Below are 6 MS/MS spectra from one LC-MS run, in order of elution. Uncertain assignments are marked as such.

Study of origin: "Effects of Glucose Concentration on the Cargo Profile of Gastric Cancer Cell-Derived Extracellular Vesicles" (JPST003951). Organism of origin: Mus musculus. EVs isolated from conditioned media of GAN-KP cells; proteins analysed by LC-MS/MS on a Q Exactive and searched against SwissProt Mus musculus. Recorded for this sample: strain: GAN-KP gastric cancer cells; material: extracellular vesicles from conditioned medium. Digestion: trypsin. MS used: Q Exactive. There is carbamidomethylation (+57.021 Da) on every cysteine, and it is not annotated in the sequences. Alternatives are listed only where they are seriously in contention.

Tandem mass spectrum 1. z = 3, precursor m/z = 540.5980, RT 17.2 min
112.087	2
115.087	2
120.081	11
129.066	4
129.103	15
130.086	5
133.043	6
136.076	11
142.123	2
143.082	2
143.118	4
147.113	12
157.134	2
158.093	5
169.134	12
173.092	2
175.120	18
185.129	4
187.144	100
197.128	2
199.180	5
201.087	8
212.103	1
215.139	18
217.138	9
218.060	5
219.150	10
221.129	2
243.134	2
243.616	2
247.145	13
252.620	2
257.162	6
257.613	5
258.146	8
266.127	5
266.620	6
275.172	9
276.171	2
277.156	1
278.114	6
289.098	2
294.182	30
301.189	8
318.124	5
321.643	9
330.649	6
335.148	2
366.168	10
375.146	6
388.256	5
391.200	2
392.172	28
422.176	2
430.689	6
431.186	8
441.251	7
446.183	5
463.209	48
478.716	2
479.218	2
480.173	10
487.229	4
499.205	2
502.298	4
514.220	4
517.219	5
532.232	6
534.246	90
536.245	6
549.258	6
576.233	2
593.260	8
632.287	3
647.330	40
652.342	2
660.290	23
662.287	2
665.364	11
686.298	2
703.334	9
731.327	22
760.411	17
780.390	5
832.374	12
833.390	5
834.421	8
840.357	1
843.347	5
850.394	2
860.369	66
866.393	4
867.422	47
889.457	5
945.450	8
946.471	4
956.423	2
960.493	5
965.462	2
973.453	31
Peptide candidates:
1. RCNTQAELLAAGCR (99%)
Matched intensity: 56% | Bond coverage: 11 of 13
Ion assignments:
  175.120 y1
  335.148 y2
  392.172 y3
  463.209 y4
  534.246 y5
  647.330 y6
  760.411 y7
  889.457 y8
  960.493 y9
  431.186 b3
  532.232 b4
  266.620 b4^2+
  660.290 b5
  330.649 b5^2+
  731.327 b6
  366.168 b6^2+
  860.369 b7
  430.689 b7^2+
  973.453 b8
  487.229 b8^2+
  158.093 y1-17
  318.124 y2-17
  375.146 y3-17
  446.183 y4-17
  517.219 y5-17
  514.220 b4-18
  257.613 b4-18^2+
  321.643 b5-18^2+
  843.347 b7-17
  422.176 b7-17^2+
  956.423 b8-17
  478.716 b8-17^2+
  703.334 a6
  832.374 a7
  115.087 internal-AA-28
  129.066 internal-AG
  143.082 internal-AA
  157.134 internal-LA-28
  173.092 internal-AE-28
  185.129 internal-LA
  201.087 internal-AE
  215.139 internal-EL-28
  218.060 internal-GC
  243.134 internal-EL
  289.098 internal-AGC
  112.087 imm. R-17
  133.043 imm. C(cam)

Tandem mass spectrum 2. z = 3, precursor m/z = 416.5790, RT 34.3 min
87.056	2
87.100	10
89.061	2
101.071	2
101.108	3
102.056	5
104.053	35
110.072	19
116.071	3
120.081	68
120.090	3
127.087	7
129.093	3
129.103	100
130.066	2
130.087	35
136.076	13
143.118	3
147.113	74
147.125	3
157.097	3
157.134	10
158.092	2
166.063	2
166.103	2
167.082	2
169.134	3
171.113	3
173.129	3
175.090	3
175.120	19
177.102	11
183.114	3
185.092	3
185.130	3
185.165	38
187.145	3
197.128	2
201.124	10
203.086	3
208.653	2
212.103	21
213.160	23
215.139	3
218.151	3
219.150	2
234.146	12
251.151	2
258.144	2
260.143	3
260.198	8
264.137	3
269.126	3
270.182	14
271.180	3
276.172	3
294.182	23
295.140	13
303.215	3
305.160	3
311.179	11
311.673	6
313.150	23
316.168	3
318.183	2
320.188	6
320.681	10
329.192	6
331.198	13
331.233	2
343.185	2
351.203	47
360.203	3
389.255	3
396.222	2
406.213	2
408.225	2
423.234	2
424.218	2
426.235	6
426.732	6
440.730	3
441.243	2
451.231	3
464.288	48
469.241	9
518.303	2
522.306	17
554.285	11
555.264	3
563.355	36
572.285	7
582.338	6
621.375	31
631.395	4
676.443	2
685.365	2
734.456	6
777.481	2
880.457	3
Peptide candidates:
1. MKPNTLVLGFK (99%)
Matched intensity: 54% | Bond coverage: 8 of 10
Ion assignments:
  147.113 y1
  294.182 y2
  351.203 y3
  464.288 y4
  563.355 y5
  676.443 y6
  777.481 y7
  260.143 b2
  572.285 b5
  685.365 b6
  343.185 b6^2+
  129.103 y1-18
  130.087 y1-17
  276.172 y2-18
  555.264 b5-17
  270.182 internal-VLG
  295.140 internal-PNT-18
  313.150 internal-PNT
  318.183 internal-LGF
  426.235 internal-PNTL
  441.243 internal-KPNT
  87.056 imm. N
  101.108 imm. K
  104.053 imm. M
  120.081 imm. F

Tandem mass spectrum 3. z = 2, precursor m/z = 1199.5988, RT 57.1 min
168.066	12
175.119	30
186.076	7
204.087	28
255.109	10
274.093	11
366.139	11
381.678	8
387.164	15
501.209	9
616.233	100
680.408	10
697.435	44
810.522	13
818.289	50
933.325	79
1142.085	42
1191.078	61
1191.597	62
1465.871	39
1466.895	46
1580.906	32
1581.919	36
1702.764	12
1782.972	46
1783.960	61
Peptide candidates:
1. DRDNDSDDVESNLLLPAGIALR (90%)
Matched intensity: 70% | Bond coverage: 9 of 21
Ion assignments:
  175.119 y1
  697.435 y7
  810.522 y8
  1465.871 y14
  1580.906 y15
  1782.972 y17
  1142.085 y21^2+
  387.164 b3
  501.209 b4
  616.233 b5
  818.289 b7
  933.325 b8
  680.408 y7-17
  255.109 b2-17
  1191.078 prec-17^2+
  1581.919 y15 M+1

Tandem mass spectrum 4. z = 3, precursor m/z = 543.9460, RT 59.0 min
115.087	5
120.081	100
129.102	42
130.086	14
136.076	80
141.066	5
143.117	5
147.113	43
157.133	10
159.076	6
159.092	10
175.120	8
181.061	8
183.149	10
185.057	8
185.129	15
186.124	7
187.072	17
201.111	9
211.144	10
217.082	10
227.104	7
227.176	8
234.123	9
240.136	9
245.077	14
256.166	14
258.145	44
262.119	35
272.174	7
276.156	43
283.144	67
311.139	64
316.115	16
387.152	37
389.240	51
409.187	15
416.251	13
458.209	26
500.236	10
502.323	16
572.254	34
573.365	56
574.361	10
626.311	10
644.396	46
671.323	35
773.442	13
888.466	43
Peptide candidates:
1. YFFNVADEAALLEK (99%)
Matched intensity: 87% | Bond coverage: 12 of 13
Ion assignments:
  147.113 y1
  276.156 y2
  389.240 y3
  502.323 y4
  573.365 y5
  644.396 y6
  773.442 y7
  888.466 y8
  311.139 b2
  458.209 b3
  572.254 b4
  671.323 b5
  129.102 y1-18
  130.086 y1-17
  258.145 y2-18
  283.144 a2
  157.133 internal-AL-28
  159.076 internal-AD-28
  185.129 internal-AL
  187.072 internal-AD
  217.082 internal-DE-28
  227.176 internal-LL
  234.123 internal-FN-28
  245.077 internal-DE
  256.166 internal-AAL
  262.119 internal-FN
  316.115 internal-ADE
  387.152 internal-ADEA
  409.187 internal-FFN
  120.081 imm. F
  136.076 imm. Y

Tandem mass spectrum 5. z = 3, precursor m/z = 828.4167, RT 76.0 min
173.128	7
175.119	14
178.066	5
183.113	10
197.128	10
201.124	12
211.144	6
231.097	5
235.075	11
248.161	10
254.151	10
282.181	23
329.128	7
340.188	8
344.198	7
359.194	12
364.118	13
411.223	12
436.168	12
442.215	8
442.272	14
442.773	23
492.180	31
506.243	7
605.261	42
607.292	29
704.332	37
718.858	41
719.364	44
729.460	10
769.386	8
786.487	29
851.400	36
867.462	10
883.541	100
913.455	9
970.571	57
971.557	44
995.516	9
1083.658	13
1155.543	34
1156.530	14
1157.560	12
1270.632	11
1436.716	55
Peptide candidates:
1. SM(ox)EQIVFPVPAICQFLTEETK (99%)
Matched intensity: 53% | Bond coverage: 13 of 20
Ion assignments:
  248.161 y2
  506.243 y4
  607.292 y5
  867.462 y7
  995.516 y8
  1155.543 y9
  1436.716 y12
  718.858 y12^2+
  235.075 b2
  364.118 b3
  492.180 b4
  605.261 b5
  704.332 b6
  851.400 b7
  359.194 y3-18
  197.128 internal-PV
  231.097 internal-TE
  282.181 internal-PAI
  344.198 internal-VFP
  436.168 internal-CQF
  442.215 internal-PAIC
  719.364 y12^2+ M+1

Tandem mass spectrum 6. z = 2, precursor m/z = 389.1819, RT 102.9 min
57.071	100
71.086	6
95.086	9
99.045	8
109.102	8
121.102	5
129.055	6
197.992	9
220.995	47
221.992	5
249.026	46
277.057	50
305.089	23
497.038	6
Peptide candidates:
1. SCGATPGK (60%)
Ion assignments:
  305.089 b3